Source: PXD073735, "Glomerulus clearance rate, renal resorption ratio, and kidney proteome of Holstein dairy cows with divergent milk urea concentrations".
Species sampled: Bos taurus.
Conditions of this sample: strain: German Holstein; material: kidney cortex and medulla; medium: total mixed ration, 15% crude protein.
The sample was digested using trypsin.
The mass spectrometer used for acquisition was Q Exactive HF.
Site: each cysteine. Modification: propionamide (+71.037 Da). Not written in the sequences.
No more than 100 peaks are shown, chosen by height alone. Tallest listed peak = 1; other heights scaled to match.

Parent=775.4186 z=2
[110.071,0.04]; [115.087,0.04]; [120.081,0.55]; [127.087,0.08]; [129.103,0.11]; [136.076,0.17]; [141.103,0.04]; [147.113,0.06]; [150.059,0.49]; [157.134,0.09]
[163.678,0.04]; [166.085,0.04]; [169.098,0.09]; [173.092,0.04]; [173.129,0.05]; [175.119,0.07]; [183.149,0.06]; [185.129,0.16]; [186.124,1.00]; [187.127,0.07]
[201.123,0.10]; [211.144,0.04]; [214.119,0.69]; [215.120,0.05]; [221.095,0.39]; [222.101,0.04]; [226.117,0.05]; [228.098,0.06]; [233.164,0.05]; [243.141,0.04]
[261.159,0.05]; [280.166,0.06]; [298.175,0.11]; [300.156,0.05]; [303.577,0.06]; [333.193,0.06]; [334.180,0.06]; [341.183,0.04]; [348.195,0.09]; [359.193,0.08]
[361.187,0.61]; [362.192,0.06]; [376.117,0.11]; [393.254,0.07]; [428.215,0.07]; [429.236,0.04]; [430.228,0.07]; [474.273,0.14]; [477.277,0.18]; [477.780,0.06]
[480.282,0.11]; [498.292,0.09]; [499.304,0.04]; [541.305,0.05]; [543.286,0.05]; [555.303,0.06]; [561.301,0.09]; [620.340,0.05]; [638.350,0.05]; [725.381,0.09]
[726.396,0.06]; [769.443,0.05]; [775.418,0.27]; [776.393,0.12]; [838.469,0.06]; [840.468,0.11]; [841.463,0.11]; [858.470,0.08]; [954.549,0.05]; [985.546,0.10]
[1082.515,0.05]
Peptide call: NVFISPLSISSALAM
Chance of being right: 99%
Mass error: +0.3 ppm
Cleavages seen: 8 of 14
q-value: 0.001
Cleavage: one end was not made by the enzyme
Order not fixed by the main ion series: N1-V2, P6-S8, I9-A12
Identified fragments: 120.081 -> F immonium, 150.059 -> y_1, 157.134 -> int. AL-CO, 173.129 -> int. IS-CO, 183.149 -> int. PL-CO, 185.129 -> int. AL, 186.124 -> a_2, 187.127 -> a_2 13C, 201.123 -> int. IS, 211.144 -> int. PL, 214.119 -> b_2, 215.120 -> b_2 13C, 221.095 -> y_2, 222.101 -> y_2 13C, 233.164 -> int. FI-CO, 261.159 -> int. FI, 280.166 -> int. ISP-H2O, 298.175 -> int. ISP, 333.193 -> a_3, 334.180 -> y_3, 348.195 -> int. FIS, 359.193 -> int. ISSA, 361.187 -> b_3, 362.192 -> b_3 13C, 474.273 -> b_4, 498.292 -> int. PLSIS, 561.301 -> b_5, 775.418 -> precursor++, 840.468 -> b_8-H2O, 858.470 -> b_8